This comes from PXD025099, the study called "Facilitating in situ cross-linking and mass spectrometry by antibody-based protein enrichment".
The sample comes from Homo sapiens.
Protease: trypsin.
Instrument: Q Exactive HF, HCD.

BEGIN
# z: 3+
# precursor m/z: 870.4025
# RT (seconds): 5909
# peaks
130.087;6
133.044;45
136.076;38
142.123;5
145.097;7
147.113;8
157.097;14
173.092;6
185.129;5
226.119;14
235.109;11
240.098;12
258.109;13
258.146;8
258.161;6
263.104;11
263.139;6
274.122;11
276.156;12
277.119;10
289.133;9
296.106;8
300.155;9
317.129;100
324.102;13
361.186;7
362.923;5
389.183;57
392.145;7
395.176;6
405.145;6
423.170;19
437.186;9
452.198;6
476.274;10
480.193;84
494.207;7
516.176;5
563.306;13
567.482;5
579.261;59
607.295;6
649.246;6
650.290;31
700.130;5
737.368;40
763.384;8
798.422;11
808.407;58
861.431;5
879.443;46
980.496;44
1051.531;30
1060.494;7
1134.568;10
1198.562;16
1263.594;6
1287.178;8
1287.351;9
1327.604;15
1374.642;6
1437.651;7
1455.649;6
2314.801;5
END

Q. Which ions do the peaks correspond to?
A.
130.087: y1-NH3
133.044: imm C(cam)
136.076: imm Y
145.097: int(AT-CO)
147.113: y1
157.097: b1
173.092: int(AT)
185.129: int(AL)
235.109: int(DF-CO)
240.098: int(EQ-H2O)
258.109: int(EQ)
258.146: y2-H2O
263.104: int(DF)
263.139: int(YV)
276.156: y2
277.119: int(FE)
289.133: a2
296.106: int(C[Carbamidomethyl]Y-CO)
300.155: int(ALD)
317.129: b2
324.102: int(C[Carbamidomethyl]Y)
392.145: int(DFE)
405.145: int(QEM[Oxidation])
423.170: int(C[Carbamidomethyl]YV)
452.198: a3
476.274: y4
480.193: b3
494.207: int(C[Carbamidomethyl]YVA)
563.306: y5
579.261: b4
737.368: y7
763.384: b6
808.407: y8
861.431: y9-H2O
879.443: y9
980.496: y10
1051.531: y11
1134.568: y12-CH4SO
1198.562: y12
1327.604: y13
1437.651: y14-H2O

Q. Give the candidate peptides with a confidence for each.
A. [Carbamyl]-LC[Carbamidomethyl]YVALDFEQEM[Oxidation]ATAASSSSLEK
Estimated probability: 0.90

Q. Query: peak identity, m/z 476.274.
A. At m/z 476.274 the ion is y4, which denotes the last 4 residues (SLEK), charge 1+.

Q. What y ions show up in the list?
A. y1, y2, y4, y5, y7, y8, y9, y10, y11, y12 and y13.

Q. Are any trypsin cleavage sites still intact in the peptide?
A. Zero missed sites.